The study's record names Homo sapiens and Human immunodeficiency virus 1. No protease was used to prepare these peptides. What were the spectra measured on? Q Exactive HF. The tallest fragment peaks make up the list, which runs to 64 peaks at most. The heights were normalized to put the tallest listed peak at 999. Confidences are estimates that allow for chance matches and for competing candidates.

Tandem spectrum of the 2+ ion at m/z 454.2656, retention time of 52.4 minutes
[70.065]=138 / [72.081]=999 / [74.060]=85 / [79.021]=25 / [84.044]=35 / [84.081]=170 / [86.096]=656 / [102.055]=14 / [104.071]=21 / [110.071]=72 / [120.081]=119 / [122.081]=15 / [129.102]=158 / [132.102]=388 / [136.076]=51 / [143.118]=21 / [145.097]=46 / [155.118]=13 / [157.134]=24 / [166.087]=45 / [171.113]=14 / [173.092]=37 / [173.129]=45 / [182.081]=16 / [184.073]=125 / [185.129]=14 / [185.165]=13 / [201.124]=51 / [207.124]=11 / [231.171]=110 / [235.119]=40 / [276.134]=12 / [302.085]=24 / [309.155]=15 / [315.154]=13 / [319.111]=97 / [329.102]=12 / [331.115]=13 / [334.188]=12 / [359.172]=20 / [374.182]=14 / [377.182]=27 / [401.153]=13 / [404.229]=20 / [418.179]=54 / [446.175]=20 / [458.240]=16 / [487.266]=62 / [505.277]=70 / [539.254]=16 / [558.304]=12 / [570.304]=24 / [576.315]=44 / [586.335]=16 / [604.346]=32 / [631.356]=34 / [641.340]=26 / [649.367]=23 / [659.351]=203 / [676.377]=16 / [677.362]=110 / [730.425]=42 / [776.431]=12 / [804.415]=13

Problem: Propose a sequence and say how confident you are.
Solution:
- TAKGFATVL	99%

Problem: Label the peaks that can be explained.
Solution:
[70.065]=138 [unknown] / [72.081]=999 [imm V] / [74.060]=85 [a1] / [79.021]=25 [unknown] / [84.044]=35 [unknown] / [84.081]=170 [imm K-NH3] / [86.096]=656 [imm L/I] / [102.055]=14 [unknown] / [104.071]=21 [unknown] / [110.071]=72 [unknown] / [120.081]=119 [imm F] / [122.081]=15 [unknown] / [129.102]=158 [unknown] / [132.102]=388 [y1] / [136.076]=51 [unknown] / [143.118]=21 [unknown] / [145.097]=46 [a2] / [155.118]=13 [unknown] / [157.134]=24 [unknown] / [166.087]=45 [unknown] / [171.113]=14 [unknown] / [173.092]=37 [b2] / [173.129]=45 [internal TV-CO] / [182.081]=16 [unknown] / [184.073]=125 [unknown] / [185.129]=14 [unknown] / [185.165]=13 [unknown] / [201.124]=51 [internal TV] / [207.124]=11 [unknown] / [231.171]=110 [y2] / [235.119]=40 [unknown] / [276.134]=12 [internal GFA] / [302.085]=24 [unknown] / [309.155]=15 [unknown] / [315.154]=13 [unknown] / [319.111]=97 [unknown] / [329.102]=12 [unknown] / [331.115]=13 [unknown] / [334.188]=12 [unknown] / [359.172]=20 [unknown] / [374.182]=14 [unknown] / [377.182]=27 [internal GFAT] / [401.153]=13 [unknown] / [404.229]=20 [internal AKGF] / [418.179]=54 [unknown] / [446.175]=20 [unknown] / [458.240]=16 [unknown] / [487.266]=62 [b5-H2O] / [505.277]=70 [b5] / [539.254]=16 [unknown] / [558.304]=12 [b6-H2O] / [570.304]=24 [unknown] / [576.315]=44 [b6] / [586.335]=16 [unknown] / [604.346]=32 [unknown] / [631.356]=34 [unknown] / [641.340]=26 [unknown] / [649.367]=23 [a7] / [659.351]=203 [b7-H2O] / [676.377]=16 [unknown] / [677.362]=110 [b7] / [730.425]=42 [unknown] / [776.431]=12 [b8] / [804.415]=13 [unknown]

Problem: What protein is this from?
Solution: S-adenosyl-L-methionine-dependent tRNA 4-demethylwyosine synthase TYW1 (TYW1, Q9NV66, Homo sapiens), residues 89 to 97.

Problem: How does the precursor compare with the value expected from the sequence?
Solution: We calculate m/z 454.2660, so the error is -0.9 ppm.

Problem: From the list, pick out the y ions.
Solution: y1 and y2.

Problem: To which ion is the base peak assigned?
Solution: Ion: imm V. m/z: 72.081. Corresponds to the immonium ion of valine.